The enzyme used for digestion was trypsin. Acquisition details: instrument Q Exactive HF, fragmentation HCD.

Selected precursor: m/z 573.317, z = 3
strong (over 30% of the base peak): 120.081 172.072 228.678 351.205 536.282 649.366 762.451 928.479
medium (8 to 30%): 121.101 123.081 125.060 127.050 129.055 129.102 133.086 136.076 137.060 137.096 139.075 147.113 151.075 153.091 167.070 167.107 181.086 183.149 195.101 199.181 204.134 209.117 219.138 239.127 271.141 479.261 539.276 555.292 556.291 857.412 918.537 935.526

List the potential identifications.
GNVLDMAVGVIIGGAFGK
Certainty: 0.99
Other contenders: none

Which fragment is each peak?
  120.081 Imm-F
  129.102 y1-H2O
  147.113 y1
  172.072 b2
  204.134 y2
  271.141 b3
  351.205 y3
  479.261 y5
  536.282 y6
  649.366 y7
  762.451 y8
  857.412 b9
  918.537 y10

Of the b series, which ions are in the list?
b2, b3 and b9.

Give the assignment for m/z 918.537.
The m/z 918.537 peak is y10, meaning the last 10 residues (GVIIGGAFGK), charge 1+.

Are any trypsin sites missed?
None.

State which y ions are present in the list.
y1, y2, y3, y5, y6, y7, y8 and y10.